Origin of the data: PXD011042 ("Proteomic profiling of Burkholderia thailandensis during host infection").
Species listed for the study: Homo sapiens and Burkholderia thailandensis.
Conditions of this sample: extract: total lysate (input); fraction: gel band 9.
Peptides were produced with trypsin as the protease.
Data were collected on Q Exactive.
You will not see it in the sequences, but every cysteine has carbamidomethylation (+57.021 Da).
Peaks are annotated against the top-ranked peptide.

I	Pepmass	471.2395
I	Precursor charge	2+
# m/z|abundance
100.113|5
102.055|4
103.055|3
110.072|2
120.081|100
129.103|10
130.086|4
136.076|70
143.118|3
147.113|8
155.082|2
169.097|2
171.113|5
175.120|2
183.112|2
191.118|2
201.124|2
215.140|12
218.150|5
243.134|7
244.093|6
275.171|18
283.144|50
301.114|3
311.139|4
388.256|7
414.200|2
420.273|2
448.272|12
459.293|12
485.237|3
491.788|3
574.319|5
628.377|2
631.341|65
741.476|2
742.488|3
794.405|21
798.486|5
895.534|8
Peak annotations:
120.081 → immonium F
129.103 → y1-H2O
130.086 → y1-NH3
136.076 → immonium Y
143.118 → LG-CO internal
147.113 → y1
171.113 → LG internal
201.124 → y2-NH3
218.150 → y2
244.093 → GDA internal
275.171 → y3
283.144 → a2
311.139 → b2
388.256 → y4
459.293 → y5
574.319 → y6
631.341 → y7
794.405 → y8
Putative peptide: FYGDALGAK (99%)
Monoisotopic mass: 940.4654 Da | Precursor mass error: -1.0 ppm | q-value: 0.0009 | Protein match: 3-demethylubiquinone-9 3-methyltransferase family protein (C7S16_2419, A0AAW9D5S2) | Measured neutral mass: 940.464 Da | Order taken from the database: none